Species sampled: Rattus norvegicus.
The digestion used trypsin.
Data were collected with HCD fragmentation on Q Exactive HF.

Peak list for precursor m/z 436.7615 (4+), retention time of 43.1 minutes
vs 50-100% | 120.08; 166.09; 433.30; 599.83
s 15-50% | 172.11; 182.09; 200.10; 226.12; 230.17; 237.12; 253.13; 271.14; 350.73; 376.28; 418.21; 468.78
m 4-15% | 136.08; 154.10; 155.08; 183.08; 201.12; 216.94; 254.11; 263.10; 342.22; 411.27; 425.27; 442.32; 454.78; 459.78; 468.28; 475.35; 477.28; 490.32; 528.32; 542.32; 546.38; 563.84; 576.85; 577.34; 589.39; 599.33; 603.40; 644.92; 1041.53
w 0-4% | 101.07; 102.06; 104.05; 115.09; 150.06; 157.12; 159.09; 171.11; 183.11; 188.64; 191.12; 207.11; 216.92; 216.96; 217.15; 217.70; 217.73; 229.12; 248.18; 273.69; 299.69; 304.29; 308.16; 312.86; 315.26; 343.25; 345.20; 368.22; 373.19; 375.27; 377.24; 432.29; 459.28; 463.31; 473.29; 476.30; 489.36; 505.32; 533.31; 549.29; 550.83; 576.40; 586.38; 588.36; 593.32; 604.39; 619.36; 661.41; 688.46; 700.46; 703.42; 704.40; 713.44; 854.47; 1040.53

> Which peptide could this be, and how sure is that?
[TMT6plex]-DK[TMT6plex]FSFDLGK[TMT6plex]
Posterior probability: 98%
Alternatives: none found

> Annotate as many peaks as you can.
376.28 y1 | 188.64 y1^2 | 433.30 y2 | 217.15 y2^2 | 546.38 y3 | 273.69 y3^2 | 661.41 y4 | 345.20 b1 | 425.27 b3^2 | 468.78 b4^2 | 542.32 b5^2 | 599.83 b6^2 | 459.78 b4-H2O^2 | 533.31 b5-H2O^2 | 120.08 immonium F | 230.17 whole tag

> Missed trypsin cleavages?
1, located after K2.

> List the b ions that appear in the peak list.
b1, b3, b4, b5 and b6.